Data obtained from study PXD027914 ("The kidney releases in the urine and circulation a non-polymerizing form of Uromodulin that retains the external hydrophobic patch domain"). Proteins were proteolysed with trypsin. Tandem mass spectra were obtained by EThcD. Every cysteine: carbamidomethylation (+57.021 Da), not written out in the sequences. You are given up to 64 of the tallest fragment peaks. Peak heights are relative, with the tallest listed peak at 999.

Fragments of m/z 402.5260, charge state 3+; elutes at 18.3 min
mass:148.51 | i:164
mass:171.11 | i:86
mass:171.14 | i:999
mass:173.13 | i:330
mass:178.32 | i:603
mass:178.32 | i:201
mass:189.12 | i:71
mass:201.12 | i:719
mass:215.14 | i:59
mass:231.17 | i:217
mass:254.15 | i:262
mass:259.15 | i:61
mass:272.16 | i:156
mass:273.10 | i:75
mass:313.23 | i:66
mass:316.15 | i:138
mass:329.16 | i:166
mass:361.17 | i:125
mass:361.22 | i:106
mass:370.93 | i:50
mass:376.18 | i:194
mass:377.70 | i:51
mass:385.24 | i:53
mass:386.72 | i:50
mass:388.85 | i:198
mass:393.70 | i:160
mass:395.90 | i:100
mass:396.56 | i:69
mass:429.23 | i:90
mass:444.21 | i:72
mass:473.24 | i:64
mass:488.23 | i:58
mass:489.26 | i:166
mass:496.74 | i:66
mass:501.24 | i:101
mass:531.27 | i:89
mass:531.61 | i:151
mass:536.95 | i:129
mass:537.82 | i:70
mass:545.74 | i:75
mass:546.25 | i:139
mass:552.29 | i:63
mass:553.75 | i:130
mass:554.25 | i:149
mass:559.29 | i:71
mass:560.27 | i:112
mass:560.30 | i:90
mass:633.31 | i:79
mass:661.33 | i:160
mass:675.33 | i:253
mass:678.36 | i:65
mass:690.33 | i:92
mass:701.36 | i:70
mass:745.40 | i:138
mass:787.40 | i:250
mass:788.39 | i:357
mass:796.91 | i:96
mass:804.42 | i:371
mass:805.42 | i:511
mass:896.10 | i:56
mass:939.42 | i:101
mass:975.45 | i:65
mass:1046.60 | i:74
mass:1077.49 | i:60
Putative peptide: VDNAEYVMHK (85%)
Modified residues: none; Error: +1.3 ppm; Explained intensity: 9%; Backbone bonds with an ion: 4 of 9; Precursor neutral mass: 1204.556 Da; Order taken from the database: N3-E5, Y6-M8, H9-K10
Ions assigned: 488.23 [z8^2+], 545.74 [z9^2+], 546.25 [c5], 553.75 [y9^2+], 554.25 [y9^2+ iso1], 661.33 [z5], 939.42 [c8], 975.45 [z8]
Likely co-fragmented peptide: SLDIGGDK, 2+, precursor 402.71. Ions: 201.12 [b2], 316.15 [b3], 376.18 [y4], 429.23 [b4], 489.26 [y5]